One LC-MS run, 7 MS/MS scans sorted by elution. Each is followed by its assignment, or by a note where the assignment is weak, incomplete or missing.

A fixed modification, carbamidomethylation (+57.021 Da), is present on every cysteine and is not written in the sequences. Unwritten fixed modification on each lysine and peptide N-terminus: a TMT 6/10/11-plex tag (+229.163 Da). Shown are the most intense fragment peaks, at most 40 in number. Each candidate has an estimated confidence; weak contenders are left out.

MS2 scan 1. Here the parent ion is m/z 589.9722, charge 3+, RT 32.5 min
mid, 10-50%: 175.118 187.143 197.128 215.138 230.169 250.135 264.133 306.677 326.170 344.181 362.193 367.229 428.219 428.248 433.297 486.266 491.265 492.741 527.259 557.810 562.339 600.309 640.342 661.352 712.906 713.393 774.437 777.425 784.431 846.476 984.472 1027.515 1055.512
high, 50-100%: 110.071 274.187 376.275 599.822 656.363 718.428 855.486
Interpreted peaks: 175.12 = y(1) +R; 274.19 = y(2) +V; 486.27 = y(4) +PD; 600.31 = y(5) +N; 713.39 = y(6) +L; 784.43 = y(7) +A; 1027.52 = y(10) +GGE; 367.23 = b(1) +H; 527.26 = b(2) +C; 264.13 = b(2) 2+; 640.34 = b(3) +L; 428.22 = b(6) 2+ +TGG; 984.47 = b(7) +E; 492.74 = b(7) 2+; 1055.51 = b(8) +A; 362.19 = b(4)-H2O 2+; 187.14 = internal LT-CO; 197.13 = internal LT-H2O; 215.14 = internal LT; 110.07 = imm H; 230.17 = whole tag
Assignment: HCLTGGEALNPDVR (0.99)
Molecular formula: C71[13C]4H123N22[15N]O24S
Calculated mass: 1766.8937 Da
Precursor neutral mass: 1766.895 Da

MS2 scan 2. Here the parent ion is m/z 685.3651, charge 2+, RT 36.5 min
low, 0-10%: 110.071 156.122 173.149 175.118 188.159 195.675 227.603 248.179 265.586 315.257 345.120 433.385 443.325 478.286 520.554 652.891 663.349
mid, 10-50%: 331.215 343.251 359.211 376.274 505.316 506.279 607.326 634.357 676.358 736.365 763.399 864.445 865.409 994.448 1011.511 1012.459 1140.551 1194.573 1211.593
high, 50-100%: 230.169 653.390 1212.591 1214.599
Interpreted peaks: 376.27 = y(1) +K; 505.32 = y(2) +E; 634.36 = y(3) +E; 763.40 = y(4) +E; 864.45 = y(5) +T; 506.28 = b(2) +FE; 607.33 = b(3) +T; 736.37 = b(4) +E; 865.41 = b(5) +E; 994.45 = b(6) +E; 478.29 = a(2); 676.36 = p-H2O 2+; 230.17 = whole tag
Assignment: FETEEEK (0.80); or EFTEEEK (0.15)
Two adjacent residues could be the other way round.
Precursor neutral mass: 1368.716 Da

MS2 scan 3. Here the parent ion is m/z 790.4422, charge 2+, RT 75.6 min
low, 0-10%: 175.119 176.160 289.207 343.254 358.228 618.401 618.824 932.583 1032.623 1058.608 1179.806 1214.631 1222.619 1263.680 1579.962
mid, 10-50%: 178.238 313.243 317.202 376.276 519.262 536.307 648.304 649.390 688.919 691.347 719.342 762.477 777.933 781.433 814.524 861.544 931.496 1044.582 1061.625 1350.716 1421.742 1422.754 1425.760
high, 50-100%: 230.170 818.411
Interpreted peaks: 376.28 = y(1) +K; 536.31 = y(2) +C; 649.39 = y(3) +L; 762.48 = y(4) +I; 861.54 = y(5) +V; 932.58 = y(6) +A; 1061.63 = y(7) +E; 1263.68 = y(9) +SD; 317.20 = b(1) +S; 519.26 = b(3) +SD; 648.30 = b(4) +E; 719.34 = b(5) +A; 818.41 = b(6) +V; 931.50 = b(7) +I; 1044.58 = b(8) +L; 289.21 = a(1); 691.35 = a(5); 781.43 = p-H2O 2+; 230.17 = whole tag
Assignment: SSDEAVILCK (0.99)
Molecular formula: C62[13C]8H120N14[15N]2O22S
Calculated mass: 1578.8693 Da
Precursor neutral mass: 1578.870 Da

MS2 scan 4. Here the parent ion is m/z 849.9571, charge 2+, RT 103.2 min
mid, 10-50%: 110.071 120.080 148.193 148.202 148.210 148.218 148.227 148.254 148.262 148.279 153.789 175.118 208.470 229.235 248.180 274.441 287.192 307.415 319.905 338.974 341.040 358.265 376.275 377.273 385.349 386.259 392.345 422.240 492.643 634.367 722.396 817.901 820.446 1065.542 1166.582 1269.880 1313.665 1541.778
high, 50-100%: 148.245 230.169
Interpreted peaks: 376.28 = y(1) +K; 820.45 = y(4) +WEE; 1166.58 = y(8); 1313.67 = y(9) +F; 287.19 = b(1) +G; 386.26 = b(2) +V; 634.37 = b(4) +FT; 1065.54 = b(8); 358.27 = a(2); 120.08 = imm F; 230.17 = whole tag
Assignment: GVFTSGTWEEK (0.99)
Molecular formula: C72[13C]8H121N15[15N]2O23
Calculated mass: 1697.9030 Da
Precursor neutral mass: 1697.900 Da

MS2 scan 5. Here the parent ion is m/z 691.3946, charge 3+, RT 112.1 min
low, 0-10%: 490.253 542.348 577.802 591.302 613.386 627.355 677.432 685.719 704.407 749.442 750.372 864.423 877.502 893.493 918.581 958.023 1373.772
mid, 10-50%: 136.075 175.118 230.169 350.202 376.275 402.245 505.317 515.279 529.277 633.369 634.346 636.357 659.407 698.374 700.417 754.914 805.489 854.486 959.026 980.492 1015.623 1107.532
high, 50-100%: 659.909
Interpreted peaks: 175.12 = y(1) +R; 677.43 = y(5); 805.49 = y(6) +Q; 918.58 = y(7) +L; 1015.62 = y(8) +P; 1373.77 = y(11) +TQE; 350.20 = b(4) 2+; 529.28 = b(7) 2+ +TQE; 577.80 = b(8) 2+ +P; 634.35 = b(9) 2+ +L; 698.37 = b(10) 2+ +Q; 754.91 = b(11) 2+ +I; 685.72 = p-NH3 3+; 136.08 = imm Y; 230.17 = whole tag
Assignment: TRPDTQEPLQILYIR (0.99)
Molecular formula: C90[13C]4H155N24[15N]O27
Calculated mass: 2071.1629 Da
Precursor neutral mass: 2071.162 Da

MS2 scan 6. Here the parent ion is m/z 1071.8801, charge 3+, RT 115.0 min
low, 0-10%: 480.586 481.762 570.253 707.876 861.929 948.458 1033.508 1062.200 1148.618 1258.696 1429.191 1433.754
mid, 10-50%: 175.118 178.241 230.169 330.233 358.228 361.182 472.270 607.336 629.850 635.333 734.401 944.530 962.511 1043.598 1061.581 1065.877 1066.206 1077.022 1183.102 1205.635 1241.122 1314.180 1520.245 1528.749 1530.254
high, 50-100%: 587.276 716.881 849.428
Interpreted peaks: 175.12 = y(1) +R; 361.18 = y(3) +AD; 587.28 = y(5) +PE; 944.53 = y(6) +K; 1043.60 = y(7) +V; 1258.70 = y(9) +SQ; 629.85 = y(9) 2+; 716.88 = y(11) 2+ +SS; 948.46 = y(16) 2+; 1033.51 = y(18) 2+ +GL; 1077.02 = y(19) 2+ +S; 1183.10 = y(21) 2+ +LV; 358.23 = b(1) +Q; 472.27 = b(2) +N; 635.33 = b(3) +Y; 734.40 = b(4) +V; 849.43 = b(5) +D; 962.51 = b(6) +L; 1061.58 = b(7) +V; 1148.62 = b(8) +S; 1205.64 = b(9) +G; 1314.18 = b(21) 2+; 1520.25 = b(25) 2+; 570.25 = y(5)-NH3; 707.88 = y(11)-H2O 2+; 330.23 = a(1); 607.34 = a(3); 1065.88 = p-H2O 3+; 1066.21 = p-NH3 3+; 230.17 = whole tag
Assignment: QNYVDLVSGLSSSSDSSSQVKPEADR (0.99)
Molecular formula: C129[13C]8H223N35[15N]2O51
Calculated mass: 3212.6203 Da
Precursor neutral mass: 3212.618 Da

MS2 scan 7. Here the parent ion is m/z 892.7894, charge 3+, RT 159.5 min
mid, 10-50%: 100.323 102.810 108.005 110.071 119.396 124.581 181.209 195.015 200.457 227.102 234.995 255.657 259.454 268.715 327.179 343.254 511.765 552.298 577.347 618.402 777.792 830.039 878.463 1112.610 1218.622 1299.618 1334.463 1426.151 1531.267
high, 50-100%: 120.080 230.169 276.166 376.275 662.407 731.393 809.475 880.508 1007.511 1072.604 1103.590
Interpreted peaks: 376.28 = y(1) +K; 618.40 = y(3) +LE; 1072.60 = y(7); 343.25 = b(1) +I; 731.39 = b(4) +MQE; 878.46 = b(5) +F; 1007.51 = b(6) +E; 120.08 = imm F; 230.17 = whole tag
Assignment: IMQEFESDTFFPEIDLEK (0.90)
Molecular formula: C117[13C]8H188N22[15N]2O38S
Calculated mass: 2675.3446 Da
Precursor neutral mass: 2675.346 Da

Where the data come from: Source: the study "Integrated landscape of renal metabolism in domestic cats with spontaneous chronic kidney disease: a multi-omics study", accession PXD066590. Taxonomy: Felis catus. Sample conditions: material: kidney cortex. Protease for the digest: trypsin. Acquired on Orbitrap Fusion Lumos.